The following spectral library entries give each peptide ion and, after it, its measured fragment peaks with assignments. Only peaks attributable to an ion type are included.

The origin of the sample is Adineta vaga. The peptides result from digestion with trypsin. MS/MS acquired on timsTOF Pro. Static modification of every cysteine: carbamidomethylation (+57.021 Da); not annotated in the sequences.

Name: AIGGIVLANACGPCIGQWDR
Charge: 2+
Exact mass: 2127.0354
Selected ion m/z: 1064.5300
    mz:228.135, I:1, ann:internal-IGG
    mz:290.148, I:2, ann:y2
    mz:299.173, I:3, ann:b4
    mz:384.261, I:4, ann:a5
    mz:398.238, I:4, ann:internal-VLAN
    mz:412.255, I:5, ann:b5
    mz:476.225, I:4, ann:y3
    mz:483.332, I:5, ann:a6
    mz:511.325, I:19, ann:b6
    mz:596.412, I:4, ann:a7
    mz:604.286, I:2, ann:y4
    mz:624.407, I:14, ann:b7
    mz:661.306, I:17, ann:y5
    mz:667.454, I:3, ann:a8
    mz:695.446, I:12, ann:b8
    mz:774.392, I:4, ann:y6
    mz:792.459, I:2, ann:b9-17
    mz:809.489, I:6, ann:b9
    mz:863.505, I:4, ann:b10-17
    mz:880.527, I:9, ann:b10
    mz:1031.468, I:5, ann:y8
    mz:1040.553, I:5, ann:b11
    mz:1080.554, I:2, ann:b12-17
    mz:1088.493, I:12, ann:y9
    mz:1248.526, I:10, ann:y10
    mz:1319.564, I:3, ann:y11
    mz:1433.606, I:5, ann:y12
    mz:1467.751, I:2, ann:b15
    mz:1504.632, I:7, ann:y13
    mz:1617.730, I:5, ann:y14
    mz:1716.799, I:5, ann:y15
    mz:1886.922, I:5, ann:y17
    mz:1943.911, I:6, ann:y18
    mz:2056.995, I:1, ann:y19
    mz:2128.043, I:100, ann:precursor
$$$$
How sure: 99%

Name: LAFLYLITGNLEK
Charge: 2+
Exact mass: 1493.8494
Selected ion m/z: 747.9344
    mz:276.154, I:5, ann:y2
    mz:332.196, I:54, ann:b3
    mz:386.206, I:5, ann:internal-ITGN
    mz:389.238, I:25, ann:y3
    mz:417.288, I:21, ann:a4
    mz:424.225, I:13, ann:internal-FLY
    mz:445.284, I:13, ann:b4
    mz:491.283, I:5, ann:internal-YLIT
    mz:495.261, I:9, ann:internal-AFLY
    mz:503.283, I:6, ann:y4
    mz:537.309, I:9, ann:internal-FLYL
    mz:560.305, I:29, ann:y5
    mz:580.350, I:11, ann:a5
    mz:608.345, I:30, ann:b5
    mz:644.325, I:14, ann:y6-17
    mz:661.353, I:80, ann:y6
    mz:721.425, I:9, ann:b6
    mz:757.410, I:10, ann:y7-17
    mz:774.435, I:100, ann:y7
    mz:887.520, I:92, ann:y8
    mz:1050.582, I:97, ann:y9
    mz:1163.669, I:33, ann:y10
    mz:1310.729, I:11, ann:y11
$$$$
How sure: 99%

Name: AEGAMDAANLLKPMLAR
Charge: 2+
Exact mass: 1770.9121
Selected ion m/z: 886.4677
    mz:258.108, I:1, ann:b3
    mz:329.146, I:1, ann:b4
    mz:575.214, I:2, ann:b6
    mz:587.334, I:16, ann:y5
    mz:646.249, I:2, ann:b7
    mz:715.428, I:8, ann:y6
    mz:717.289, I:2, ann:b8
    mz:828.513, I:6, ann:y7
    mz:831.330, I:1, ann:b9
    mz:941.594, I:3, ann:y8
    mz:944.414, I:3, ann:b10
    mz:1055.638, I:5, ann:y9
    mz:1057.499, I:2, ann:b11
    mz:1126.676, I:4, ann:y10
    mz:1197.714, I:6, ann:y11
    mz:1312.743, I:4, ann:y12
    mz:1443.780, I:5, ann:y13
    mz:1514.825, I:1, ann:y14
    mz:1571.839, I:6, ann:y15
    mz:1700.883, I:2, ann:y16
    mz:1771.920, I:100, ann:precursor
$$$$
How sure: 99%